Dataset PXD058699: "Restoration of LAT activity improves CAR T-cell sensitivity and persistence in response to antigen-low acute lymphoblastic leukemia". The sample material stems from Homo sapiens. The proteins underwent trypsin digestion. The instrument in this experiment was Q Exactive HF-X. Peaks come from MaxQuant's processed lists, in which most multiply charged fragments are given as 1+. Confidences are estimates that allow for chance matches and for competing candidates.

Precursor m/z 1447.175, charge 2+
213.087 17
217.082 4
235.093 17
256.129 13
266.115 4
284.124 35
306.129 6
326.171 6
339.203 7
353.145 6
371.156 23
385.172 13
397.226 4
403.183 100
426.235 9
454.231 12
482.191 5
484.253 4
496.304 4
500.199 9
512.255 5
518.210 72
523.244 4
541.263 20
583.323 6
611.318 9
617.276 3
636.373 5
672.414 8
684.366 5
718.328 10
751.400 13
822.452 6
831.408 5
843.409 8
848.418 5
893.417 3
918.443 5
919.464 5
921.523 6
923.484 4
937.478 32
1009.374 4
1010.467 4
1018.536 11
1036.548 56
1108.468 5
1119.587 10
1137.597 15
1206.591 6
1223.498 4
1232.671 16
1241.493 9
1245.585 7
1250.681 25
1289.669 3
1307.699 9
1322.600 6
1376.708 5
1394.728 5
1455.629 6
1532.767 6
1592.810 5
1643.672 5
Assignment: DPLQSPLWVTLGSSS(+79.97)PTESLTVDPASE (high, 85%); alternatively DPLQSPLWVTLGSS(+79.97)SPTESLTVDPASE (very low, 10%)
Chemical formula: C123H194N29O49P
From protein: Protein-glucosylgalactosylhydroxylysine glucosidase (PGGHG, Q32M88)
Protein positions: 711-737
Taxon: Homo sapiens
Residues whose order the peaks leave open: D1-P2, P6-L7, S14-S15, P16-E18, S26-E27
Peak annotations (best match):
213.087 17 b2
217.082 4 y2-H2O
235.093 17 y2
256.129 13 int. PAS
266.115 4 none
284.124 35 int. DPA
306.129 6 y3
326.171 6 b3
339.203 7 int. PLQ
353.145 6 none
371.156 23 int. DPAS
385.172 13 y4-H2O
397.226 4 int. PLW
403.183 100 y4
426.235 9 a4
454.231 12 b4
482.191 5 none
484.253 4 int. SPLW
496.304 4 none
500.199 9 y5-H2O
512.255 5 none
518.210 72 y5
523.244 4 none
541.263 20 b5
583.323 6 none
611.318 9 none
617.276 3 y6
636.373 5 int. PLQSPL
672.414 8 none
684.366 5 none
718.328 10 y7
751.400 13 b7
822.452 6 none
831.408 5 y8
843.409 8 none
848.418 5 none
893.417 3 none
918.443 5 y9
919.464 5 b8-H2O
921.523 6 none
923.484 4 none
937.478 32 b8
1009.374 4 none
1010.467 4 none
1018.536 11 b9-H2O
1036.548 56 b9
1108.468 5 none
1119.587 10 b10-H2O
1137.597 15 b10
1206.591 6 none
1223.498 4 none
1232.671 16 b11-H2O
1241.493 9 none
1245.585 7 y12
1250.681 25 b11
1289.669 3 none
1307.699 9 b12
1322.600 6 none
1376.708 5 none
1394.728 5 b13
1455.629 6 none
1532.767 6 none
1592.810 5 none
1643.672 5 y16